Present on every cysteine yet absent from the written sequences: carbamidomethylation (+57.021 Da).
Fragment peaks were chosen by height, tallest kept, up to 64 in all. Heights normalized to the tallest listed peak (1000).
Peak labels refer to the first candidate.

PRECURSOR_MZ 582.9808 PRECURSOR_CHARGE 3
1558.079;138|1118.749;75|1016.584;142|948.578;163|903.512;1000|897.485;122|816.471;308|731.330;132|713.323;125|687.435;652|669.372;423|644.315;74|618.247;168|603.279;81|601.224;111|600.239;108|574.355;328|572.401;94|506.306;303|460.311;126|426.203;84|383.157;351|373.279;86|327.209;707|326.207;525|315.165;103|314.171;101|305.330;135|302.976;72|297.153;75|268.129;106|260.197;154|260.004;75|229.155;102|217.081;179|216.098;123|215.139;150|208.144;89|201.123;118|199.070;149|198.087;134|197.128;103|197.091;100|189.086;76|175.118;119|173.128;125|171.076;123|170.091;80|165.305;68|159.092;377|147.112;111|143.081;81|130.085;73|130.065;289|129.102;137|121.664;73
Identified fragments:
y1-H2O 129.102
y1-NH3 130.085
y1 147.112
imm. W 159.092
internal-LS-CO 173.128
internal-SE-CO 189.086
b2-H2O 198.087
b2-NH3 199.070
internal-LS 201.123
b2 216.098
internal-SE 217.081
y2 260.197
internal-INS-H2O 297.153
internal-INS 315.165
y3 373.279
y4 460.311
y5 574.355
b5-H2O 600.239
b5-NH3 601.224
b5 618.247
y6 687.435
b6-H2O 713.323
b6 731.330
y7 816.471
y8 903.512
y9 1016.584
Best candidate: QSSEWLLSEINSIIK
Assignment confidence: near certain
PTMs: none
Mass error: +0.3 ppm
Bond coverage: 11 of 14
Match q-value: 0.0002
Residues the ladder does not order: Q1-S2, S3-W5

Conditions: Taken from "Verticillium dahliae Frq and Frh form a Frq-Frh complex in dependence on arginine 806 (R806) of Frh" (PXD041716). Biological source: Verticillium dahliae JR2. The sample: strain: JR2; material: mycelium; medium: simulated xylem medium; time: 2 days; extract: GFP pull-down eluate. The digestion used trypsin. Instrument: Q Exactive HF. Charge deconvolution was applied to those fragments whose charge was readable.